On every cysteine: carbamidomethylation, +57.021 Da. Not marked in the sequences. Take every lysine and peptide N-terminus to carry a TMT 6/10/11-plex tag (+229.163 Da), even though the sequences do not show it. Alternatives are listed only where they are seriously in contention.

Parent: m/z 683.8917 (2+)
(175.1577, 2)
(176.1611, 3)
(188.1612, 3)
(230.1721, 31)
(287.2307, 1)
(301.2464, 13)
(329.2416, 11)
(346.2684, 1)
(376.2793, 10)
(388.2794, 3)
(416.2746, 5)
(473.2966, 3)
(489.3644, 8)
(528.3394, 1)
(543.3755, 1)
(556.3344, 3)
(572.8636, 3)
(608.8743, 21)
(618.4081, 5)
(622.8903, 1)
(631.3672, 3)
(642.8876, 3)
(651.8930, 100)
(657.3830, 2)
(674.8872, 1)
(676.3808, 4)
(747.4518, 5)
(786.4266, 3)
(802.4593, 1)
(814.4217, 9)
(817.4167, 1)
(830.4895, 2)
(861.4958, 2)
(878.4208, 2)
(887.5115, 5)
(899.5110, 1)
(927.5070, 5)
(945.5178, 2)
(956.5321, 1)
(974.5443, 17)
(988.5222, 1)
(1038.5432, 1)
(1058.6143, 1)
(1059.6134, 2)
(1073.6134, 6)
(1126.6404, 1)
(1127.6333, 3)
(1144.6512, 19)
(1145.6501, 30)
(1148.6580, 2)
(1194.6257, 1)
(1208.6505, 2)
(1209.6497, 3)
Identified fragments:
376.28  y1+
489.36  y2+
618.41  y3+
747.45  y4+
1038.54  y7+
329.24  b1+
416.27  b2+
473.30  b3+
878.42  b6+
830.49  y5-CH4SO+
887.51  y6-CH4SO+
974.54  y7-CH4SO+
556.33  b4-CH4SO+
814.42  b6-CH4SO+
927.51  b7-CH4SO+
301.25  a1+
388.28  a2+
651.89  precursor-CH4SO++
674.89  precursor-H2O++
230.17  tag ion
Candidate: VSGM[Oxidation]EELK
Confidence: 0.99
Modified residues: oxidation on M4 | Formula: C53[13C]8H105N11[15N]2O19S | Cleavages seen: 7 of 7 | Residues whose order the peaks leave open: none

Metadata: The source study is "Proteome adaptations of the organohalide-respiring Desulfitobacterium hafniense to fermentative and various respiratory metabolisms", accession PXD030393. Taxonomy: Desulfitobacterium hafniense DCB-2. The sample: strain: DCB-2; material: cells; extract: OFF-Gel peptide fraction; fraction: 01. The protease here was trypsin. Acquisition details: instrument Orbitrap Fusion Lumos, fragmentation HCD.